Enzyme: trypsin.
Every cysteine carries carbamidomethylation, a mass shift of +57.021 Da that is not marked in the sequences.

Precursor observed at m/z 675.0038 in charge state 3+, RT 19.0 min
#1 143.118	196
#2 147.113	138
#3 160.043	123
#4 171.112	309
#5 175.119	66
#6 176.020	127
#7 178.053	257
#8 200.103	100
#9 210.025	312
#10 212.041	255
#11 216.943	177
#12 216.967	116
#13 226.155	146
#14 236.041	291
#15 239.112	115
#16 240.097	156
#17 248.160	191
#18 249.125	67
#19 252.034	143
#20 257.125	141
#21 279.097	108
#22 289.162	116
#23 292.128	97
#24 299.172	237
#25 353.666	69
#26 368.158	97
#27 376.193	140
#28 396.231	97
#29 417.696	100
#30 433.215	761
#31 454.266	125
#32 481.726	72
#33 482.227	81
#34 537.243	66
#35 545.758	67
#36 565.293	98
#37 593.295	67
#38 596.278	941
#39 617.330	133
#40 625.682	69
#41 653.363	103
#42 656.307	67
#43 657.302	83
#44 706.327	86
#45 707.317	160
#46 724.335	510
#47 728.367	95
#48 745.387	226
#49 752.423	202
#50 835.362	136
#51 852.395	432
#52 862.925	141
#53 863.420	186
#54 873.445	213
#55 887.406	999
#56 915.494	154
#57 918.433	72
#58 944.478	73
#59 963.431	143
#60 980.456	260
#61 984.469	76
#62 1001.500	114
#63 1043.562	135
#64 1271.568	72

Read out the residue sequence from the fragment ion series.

The precursor has m/z 675.0038 and charge 3+, which gives a neutral mass of 2021.990 Da.

y fragments, read from the C-terminus, starting with one water and one proton (19.018):
y1 175.119: +156.101 = R
y 289.162: +114.043 = maybe N, or G + G
y 376.193: +87.031 = S
y 433.215: +57.022 = G
y 596.278: +163.063 = Y
y 724.335: +128.057 = Q
y 852.395: +128.060 = Q
y 980.456: +128.061 = Q
y 1271.568: +291.112 = possibly Q + Y (order not shown)
Remaining mass between the last y ion and MH+: 751.43 = residues not identified by this step

Start at 1.007 (a proton) and follow the b series from the N-terminus:
b2 171.112: +170.105 = possibly A + V, or G + L/I (order not shown)
b3 299.172: +128.060 = Q
b 653.363: +354.191 = residues not identified by this step
b 752.423: +99.060 = V
b 915.494: +163.071 = Y
b 1043.562: +128.068 = Q

That gives <170.105>Q<354.191>VYQQQQYGS<114.043>R; these steps do not settle the rest.

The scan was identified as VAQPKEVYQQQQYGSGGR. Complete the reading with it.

Gap 170.105 -> VA (170.106)
Gap 354.191 -> PKE (354.190)
Gap 114.043 -> GG (114.043)
Its calculated mass is 2021.992 Da, and the precursor gives 2021.990.

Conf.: 0.99
Assigned peaks:
ion	m/z
y6	596.278
y5	433.215
y7	724.335
y8	852.395
b2	171.112
y9	980.456
b3	299.172
internal-PKEVYQ	745.387
b7	752.423
a2	143.118
y15(2+) M+1	863.420
y7-17	707.317
b8	915.494
internal-PK	226.155
y9-17	963.431
internal-QQ	257.125
y15(2+)	862.925
y4	376.193
y8-17	835.362
b9	1043.562
internal-PKEVY	617.330
internal-PKEV	454.266
y3	289.162
b6	653.363
internal-AQ	200.103
y8-18(2+)	417.696
internal-YQ	292.128
y7-18	706.327
y9-18(2+) M+1	482.227
y16-17(2+)	918.433
y11	1271.568
y9-18(2+)	481.726
y7-18(2+)	353.666
y10-18(2+)	545.758
y1	175.119